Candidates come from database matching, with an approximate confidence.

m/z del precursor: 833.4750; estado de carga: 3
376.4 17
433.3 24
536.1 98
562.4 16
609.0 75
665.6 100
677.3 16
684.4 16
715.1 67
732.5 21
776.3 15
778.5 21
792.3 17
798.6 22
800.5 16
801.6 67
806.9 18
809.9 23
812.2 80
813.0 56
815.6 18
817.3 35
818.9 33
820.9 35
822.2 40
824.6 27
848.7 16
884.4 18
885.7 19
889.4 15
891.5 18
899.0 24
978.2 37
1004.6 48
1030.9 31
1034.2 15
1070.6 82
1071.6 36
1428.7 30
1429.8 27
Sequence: [TMT6plex]-ALPFWNEEIVPQIK[Acetyl]EGK[TMT6plex] [90%]
PTMs: a TMT 6/10/11-plex tag on the N-terminus, acetylation on K14 and a TMT 6/10/11-plex tag on K17
Calculated mass: 2497.3986 Da
Precursor error: +1.8 ppm
Explained intensity: 44%
Bonds covered: 7 of 16
Measured neutral mass: 2497.403 Da
Matched peaks:
y1: 376.4
y2: 433.3
y7(2+): 536.1
y3: 562.4
b8(2+): 609.0
b9(2+): 665.6
b10(2+): 715.1
y4: 732.5
b13(2+): 884.4
y7: 1070.6
y7 13C: 1071.6
b10: 1428.7
b10 13C: 1429.8

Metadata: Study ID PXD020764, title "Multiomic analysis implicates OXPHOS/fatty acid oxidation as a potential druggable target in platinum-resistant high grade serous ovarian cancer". The sample originates from Homo sapiens. Digestion was done with trypsin. Fragmentation by CID; spectra measured on Orbitrap Fusion. MS2 resolution: low (0.5 m/z tolerance).